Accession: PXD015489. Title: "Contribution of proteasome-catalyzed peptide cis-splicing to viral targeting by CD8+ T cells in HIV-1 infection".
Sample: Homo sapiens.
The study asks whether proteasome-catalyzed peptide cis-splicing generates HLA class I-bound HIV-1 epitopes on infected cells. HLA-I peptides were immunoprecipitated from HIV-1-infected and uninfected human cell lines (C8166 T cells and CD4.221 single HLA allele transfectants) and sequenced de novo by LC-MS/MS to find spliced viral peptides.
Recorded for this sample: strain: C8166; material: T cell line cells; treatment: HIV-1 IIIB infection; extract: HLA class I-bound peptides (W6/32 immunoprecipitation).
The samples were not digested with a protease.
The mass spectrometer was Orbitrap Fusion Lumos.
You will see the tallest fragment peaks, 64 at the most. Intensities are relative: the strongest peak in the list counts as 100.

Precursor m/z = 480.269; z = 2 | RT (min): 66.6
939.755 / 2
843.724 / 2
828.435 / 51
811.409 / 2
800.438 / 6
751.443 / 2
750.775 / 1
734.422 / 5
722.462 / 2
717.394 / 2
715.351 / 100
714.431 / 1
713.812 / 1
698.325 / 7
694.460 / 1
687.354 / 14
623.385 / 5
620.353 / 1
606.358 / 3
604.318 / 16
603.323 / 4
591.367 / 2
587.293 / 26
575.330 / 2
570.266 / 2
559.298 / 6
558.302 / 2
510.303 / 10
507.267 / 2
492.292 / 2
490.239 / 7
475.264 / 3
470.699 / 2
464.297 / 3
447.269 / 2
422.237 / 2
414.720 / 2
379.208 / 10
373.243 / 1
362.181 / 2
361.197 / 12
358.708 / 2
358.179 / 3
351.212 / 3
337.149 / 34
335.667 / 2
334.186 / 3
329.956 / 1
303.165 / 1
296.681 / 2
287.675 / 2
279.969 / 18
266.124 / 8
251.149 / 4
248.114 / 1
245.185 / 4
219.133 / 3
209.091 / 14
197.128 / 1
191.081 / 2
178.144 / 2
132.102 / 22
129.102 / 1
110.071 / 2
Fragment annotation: y(1) +L at 132.102, y(2) +L at 245.185, y(3) +Q at 373.243, y(4) +H at 510.303, y(5) +L at 623.385, y(6) +Q at 751.443, b(2) +(pyro)-QP at 209.091, b(3) +Q at 337.149, b(5) +LH at 587.293, b(6) +Q at 715.351, b(6)^2 at 358.179, b(7) +L at 828.435, b(7)^2 at 414.720, y(4)-H2O at 492.292, y(5)-NH3 at 606.358, y(6)-NH3 at 734.422, b(2)-H2O at 191.081, b(5)-NH3 at 570.266, b(6)-NH3 at 698.325, b(7)-NH3 at 811.409, a(5) at 559.298, a(6) at 687.354, a(7) at 800.438, int LH at 251.149, int HQ at 266.124, int QLH at 379.208, int QLHQ at 507.267, int PQLHQ at 604.318, immonium H at 110.071
Rank 1: (pyro)-QPQLHQLL
Confidence: confident, 99%
PTMs: cyclisation to pyroglutamate on the N-terminus
Calculated mass: 958.5236 Da
Explained intensity: 79%
Backbone bonds with an ion: 6 of 7
From protein: Protein BTG2 (BTG2, P78543)
Species: Homo sapiens
Residues the ladder does not order: Q1-P2